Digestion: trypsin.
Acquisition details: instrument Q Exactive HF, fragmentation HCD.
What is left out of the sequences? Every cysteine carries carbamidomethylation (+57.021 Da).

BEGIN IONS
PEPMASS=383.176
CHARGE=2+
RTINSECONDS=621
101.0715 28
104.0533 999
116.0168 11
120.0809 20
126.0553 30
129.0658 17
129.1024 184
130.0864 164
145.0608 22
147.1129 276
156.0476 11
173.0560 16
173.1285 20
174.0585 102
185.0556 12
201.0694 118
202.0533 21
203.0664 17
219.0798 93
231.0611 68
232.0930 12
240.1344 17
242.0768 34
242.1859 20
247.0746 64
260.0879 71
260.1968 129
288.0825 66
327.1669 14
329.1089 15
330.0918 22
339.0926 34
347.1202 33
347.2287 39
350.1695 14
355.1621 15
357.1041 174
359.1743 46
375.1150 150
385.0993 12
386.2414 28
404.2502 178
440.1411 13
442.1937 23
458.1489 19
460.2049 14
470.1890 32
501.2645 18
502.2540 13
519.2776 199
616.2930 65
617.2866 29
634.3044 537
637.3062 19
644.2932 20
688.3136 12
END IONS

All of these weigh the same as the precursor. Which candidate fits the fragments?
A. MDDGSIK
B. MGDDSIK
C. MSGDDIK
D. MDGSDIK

A, MDDGSIK. How many b and y ions does each candidate match? 7 for A, 4 for B, 4 for C and 5 for D.

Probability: 0.99
Peak identities: 104.0533 M immonium, 634.3044 y6, 147.1129 y1, 519.2776 y5, 129.1024 y1-H2O, 404.2502 y4, 130.0864 y1-NH3, 375.1150 int(DDGS), 260.1968 y2, 219.0798 a2, 260.0879 int(DGS), 231.0611 int(DD), 288.0825 int(DDG), 616.2930 y6-H2O, 247.0746 b2, 347.2287 y3, 242.0768 int(DGS-H2O), 386.2414 y4-H2O, 145.0608 int(GS), 242.1859 y2-H2O, 501.2645 y5-H2O, 203.0664 int(DD-CO), 173.0560 int(DG), 502.2540 y5-NH3